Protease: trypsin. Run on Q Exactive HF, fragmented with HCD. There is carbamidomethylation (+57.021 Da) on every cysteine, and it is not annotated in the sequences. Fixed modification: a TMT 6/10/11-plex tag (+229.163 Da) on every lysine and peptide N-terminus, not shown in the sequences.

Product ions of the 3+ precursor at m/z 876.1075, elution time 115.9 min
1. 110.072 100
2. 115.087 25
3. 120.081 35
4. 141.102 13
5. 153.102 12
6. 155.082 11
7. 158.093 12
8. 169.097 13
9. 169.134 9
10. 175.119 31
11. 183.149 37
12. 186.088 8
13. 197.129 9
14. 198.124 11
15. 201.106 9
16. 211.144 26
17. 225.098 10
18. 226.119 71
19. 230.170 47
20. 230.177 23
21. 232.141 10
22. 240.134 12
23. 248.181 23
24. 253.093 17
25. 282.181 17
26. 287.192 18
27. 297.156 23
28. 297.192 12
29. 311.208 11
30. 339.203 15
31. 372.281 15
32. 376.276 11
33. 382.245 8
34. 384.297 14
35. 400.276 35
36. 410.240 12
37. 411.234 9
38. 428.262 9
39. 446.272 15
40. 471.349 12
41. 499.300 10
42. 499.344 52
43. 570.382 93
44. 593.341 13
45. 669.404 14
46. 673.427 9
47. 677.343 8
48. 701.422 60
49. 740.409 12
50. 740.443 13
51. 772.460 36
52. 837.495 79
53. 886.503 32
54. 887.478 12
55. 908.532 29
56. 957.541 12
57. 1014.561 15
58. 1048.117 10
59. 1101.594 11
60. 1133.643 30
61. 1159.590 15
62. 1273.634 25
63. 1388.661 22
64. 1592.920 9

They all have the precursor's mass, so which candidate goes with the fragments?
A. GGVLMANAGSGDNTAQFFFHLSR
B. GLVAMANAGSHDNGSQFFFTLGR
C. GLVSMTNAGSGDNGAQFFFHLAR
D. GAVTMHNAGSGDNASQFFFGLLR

B; GLVAMANAGSHDNGSQFFFTLGR. b and y ions matched in the spectrum: 2 for A, 20 for B, 4 for C and 2 for D.

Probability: 0.99
Peak identities:
imm(H) 110.072
imm(F) 120.081
y1-NH3 158.093
y1 175.119
internal-AN 186.088
internal-SH 225.098
intact tag 230.170
y2 232.141
internal-HD 253.093
b1 287.192
a2 372.281
b2 400.276
y4-H2O 428.262
y4 446.272
a3 471.349
b3 499.344
b4 570.382
y5 593.341
a5 673.427
b12++ 677.343
b5 701.422
y6 740.409
b6 772.460
b7 886.503
y7 887.478
b8 957.541
b9 1014.561
b10 1101.594
y10 1159.590
y11 1273.634
y12 1388.661